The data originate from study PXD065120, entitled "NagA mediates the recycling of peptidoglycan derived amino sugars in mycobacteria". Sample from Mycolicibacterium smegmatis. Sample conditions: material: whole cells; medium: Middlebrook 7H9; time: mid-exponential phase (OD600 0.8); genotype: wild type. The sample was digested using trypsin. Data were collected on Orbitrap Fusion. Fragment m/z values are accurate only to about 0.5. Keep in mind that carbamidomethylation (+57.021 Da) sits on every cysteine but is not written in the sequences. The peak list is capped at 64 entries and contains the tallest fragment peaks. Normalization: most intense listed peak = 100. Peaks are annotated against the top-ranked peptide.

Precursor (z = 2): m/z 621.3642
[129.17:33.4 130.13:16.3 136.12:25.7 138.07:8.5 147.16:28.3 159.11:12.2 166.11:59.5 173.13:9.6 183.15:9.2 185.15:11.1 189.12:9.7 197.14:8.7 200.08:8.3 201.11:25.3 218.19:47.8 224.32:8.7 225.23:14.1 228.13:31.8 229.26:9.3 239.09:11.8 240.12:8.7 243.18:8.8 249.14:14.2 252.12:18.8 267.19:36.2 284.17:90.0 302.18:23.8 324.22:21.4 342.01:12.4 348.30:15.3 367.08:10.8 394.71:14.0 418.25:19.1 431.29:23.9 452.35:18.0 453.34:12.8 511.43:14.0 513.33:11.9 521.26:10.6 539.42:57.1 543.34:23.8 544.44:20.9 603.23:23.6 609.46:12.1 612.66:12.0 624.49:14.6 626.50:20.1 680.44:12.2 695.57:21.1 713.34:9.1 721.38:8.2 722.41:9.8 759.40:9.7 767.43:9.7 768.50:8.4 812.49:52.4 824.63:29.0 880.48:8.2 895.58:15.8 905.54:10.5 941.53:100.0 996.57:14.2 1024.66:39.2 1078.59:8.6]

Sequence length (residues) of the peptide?
The peptide has 12 residues.

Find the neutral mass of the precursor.
Evaluating 2 × (m/z − 1.00728) gives 1240.714 Da.

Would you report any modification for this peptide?
Nope.

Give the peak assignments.
218.19 (y2); 1024.66 (b10); 129.17 (a1 or y1-H2O); 228.13 (a2); 824.63 (b8); 147.16 (y1); 543.34 (y11++); 695.57 (b7); 418.25 (y4); 895.58 (b9); 624.49 (b6); 511.43 (b5); 612.66 (prec-H2O++); 1078.59 (b11-NH3)

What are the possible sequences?
1. RVLAAIAEAEAK (99%)

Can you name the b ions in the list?
b5, b6, b7, b8, b9 and b10.

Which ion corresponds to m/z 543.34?
The peak at m/z 543.34 is the ion y11++, which here means the last 11 residues (VLAAIAEAEAK), charge 2+.